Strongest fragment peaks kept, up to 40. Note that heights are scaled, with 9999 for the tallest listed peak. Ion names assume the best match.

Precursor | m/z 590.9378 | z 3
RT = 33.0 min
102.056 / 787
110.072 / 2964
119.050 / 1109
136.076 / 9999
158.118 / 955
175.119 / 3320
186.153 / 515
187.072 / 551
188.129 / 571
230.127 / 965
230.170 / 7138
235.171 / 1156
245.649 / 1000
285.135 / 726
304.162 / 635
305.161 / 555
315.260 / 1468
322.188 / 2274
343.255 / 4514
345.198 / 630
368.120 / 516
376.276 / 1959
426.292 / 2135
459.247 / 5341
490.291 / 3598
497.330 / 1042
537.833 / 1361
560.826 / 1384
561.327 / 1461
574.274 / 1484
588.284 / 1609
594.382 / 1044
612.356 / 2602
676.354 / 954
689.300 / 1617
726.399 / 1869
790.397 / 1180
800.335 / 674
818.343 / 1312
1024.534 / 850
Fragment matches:
- immonium E, 102.056
- immonium H, 110.072
- immonium Y, 136.076
- y1, 175.119
- AD internal, 187.072
- y3^2, 230.127
- tag ion, 230.170
- HF internal, 285.135
- y2-17, 305.161
- a1, 315.260
- y2, 322.188
- b1, 343.255
- DDH internal, 368.120
- b2-64, 426.292
- y3, 459.247
- b2, 490.291
- b3-64, 497.330
- b3, 561.327
- y4, 574.274
- b4-64, 612.356
- b4, 676.354
- y5, 689.300
- b5-64, 726.399
- b5, 790.397
- y6-18, 800.335
- y6, 818.343
Leading candidate: (+229.16)-LM(+15.99)ADNYEDDHFR
ID confidence: secure, 99%
Chemical formula: C73[13C]4H112N19[15N]O26S; Mass error: +1.9 ppm; Bond coverage: 11 of 11; Protein's organism: Mus musculus; Neutral mass: 1769.792 Da

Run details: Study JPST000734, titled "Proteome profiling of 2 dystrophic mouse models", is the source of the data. The material is from Mus musculus. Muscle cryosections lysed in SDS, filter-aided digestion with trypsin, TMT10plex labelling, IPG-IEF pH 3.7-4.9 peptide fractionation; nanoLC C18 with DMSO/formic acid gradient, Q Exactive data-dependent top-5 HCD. Conditions of this sample: strain: C57BL/6 background; material: tibialis anterior muscle; health: mixed: healthy and Duchenne muscular dystrophy models; time: 16 weeks of age; multiplexed genotypes: wild type, mdx, mdx52 (3 mice each); fraction: IEF fraction 29. Protease used: trypsin. These are HCD spectra acquired on Q Exactive.